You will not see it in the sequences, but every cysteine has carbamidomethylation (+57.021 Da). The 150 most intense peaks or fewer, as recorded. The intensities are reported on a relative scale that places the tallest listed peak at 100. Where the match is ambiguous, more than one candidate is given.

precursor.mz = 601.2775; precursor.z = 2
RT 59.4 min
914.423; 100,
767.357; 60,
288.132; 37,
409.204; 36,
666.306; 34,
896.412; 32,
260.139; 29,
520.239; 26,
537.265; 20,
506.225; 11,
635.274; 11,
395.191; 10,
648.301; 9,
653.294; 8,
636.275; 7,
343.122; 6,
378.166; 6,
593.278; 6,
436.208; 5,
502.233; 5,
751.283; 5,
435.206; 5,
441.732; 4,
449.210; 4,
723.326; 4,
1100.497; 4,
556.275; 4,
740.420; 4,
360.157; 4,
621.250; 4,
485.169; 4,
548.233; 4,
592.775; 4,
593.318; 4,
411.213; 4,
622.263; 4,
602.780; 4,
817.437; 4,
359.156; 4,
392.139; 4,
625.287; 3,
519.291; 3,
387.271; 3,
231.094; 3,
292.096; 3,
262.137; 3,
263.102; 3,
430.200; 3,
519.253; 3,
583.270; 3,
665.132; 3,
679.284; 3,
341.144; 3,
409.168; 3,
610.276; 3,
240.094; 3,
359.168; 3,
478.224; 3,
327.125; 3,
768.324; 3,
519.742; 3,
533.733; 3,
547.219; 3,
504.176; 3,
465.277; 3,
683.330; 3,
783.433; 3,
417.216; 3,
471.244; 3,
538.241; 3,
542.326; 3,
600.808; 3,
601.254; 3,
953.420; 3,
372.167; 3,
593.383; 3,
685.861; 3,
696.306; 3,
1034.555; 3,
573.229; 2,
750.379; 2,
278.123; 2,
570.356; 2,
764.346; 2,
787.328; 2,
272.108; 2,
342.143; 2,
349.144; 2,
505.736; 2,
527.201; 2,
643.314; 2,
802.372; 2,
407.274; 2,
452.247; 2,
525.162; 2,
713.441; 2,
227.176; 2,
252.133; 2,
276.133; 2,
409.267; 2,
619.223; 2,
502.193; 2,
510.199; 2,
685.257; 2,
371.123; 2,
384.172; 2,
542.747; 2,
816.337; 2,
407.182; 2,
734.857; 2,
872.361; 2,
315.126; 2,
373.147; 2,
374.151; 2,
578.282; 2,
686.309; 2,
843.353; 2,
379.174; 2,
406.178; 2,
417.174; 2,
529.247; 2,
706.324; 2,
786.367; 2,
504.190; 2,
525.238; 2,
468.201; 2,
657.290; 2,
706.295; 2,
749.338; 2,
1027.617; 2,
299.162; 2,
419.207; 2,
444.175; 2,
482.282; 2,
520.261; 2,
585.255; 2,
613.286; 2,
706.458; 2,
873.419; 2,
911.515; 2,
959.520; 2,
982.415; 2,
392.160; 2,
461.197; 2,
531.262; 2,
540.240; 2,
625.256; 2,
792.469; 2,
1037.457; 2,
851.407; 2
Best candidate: TWFTEQFDK (confidence 99%)
PTMs: none
Molecular formula: C57H76N12O17
Mass error: -3.9 ppm
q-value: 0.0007
Observed mass: 1200.540 Da
Stretches of unproven order: D8-K9
Fragment assignments: 914.423: y_7; 767.357: y_6; 288.132: b_2; 409.204: y_3; 666.306: y_5; 896.412: y_7-H2O; 260.139: a_2; 520.239: y_4-NH3; 537.265: y_4; 506.225: internal-FTEQ; 648.301: y_5-H2O; 378.166: internal-FTE; 435.206: b_3; 1100.497: y_8; 359.156: internal-TEQ; 262.137: y_2; 263.102: internal-FD; 519.253: y_4-H2O; 341.144: internal-TEQ-H2O; 276.133: internal-QF; 749.338: y_6-H2O

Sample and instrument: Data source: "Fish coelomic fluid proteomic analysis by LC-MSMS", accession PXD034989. Enzyme: trypsin. MS used: timsTOF Pro.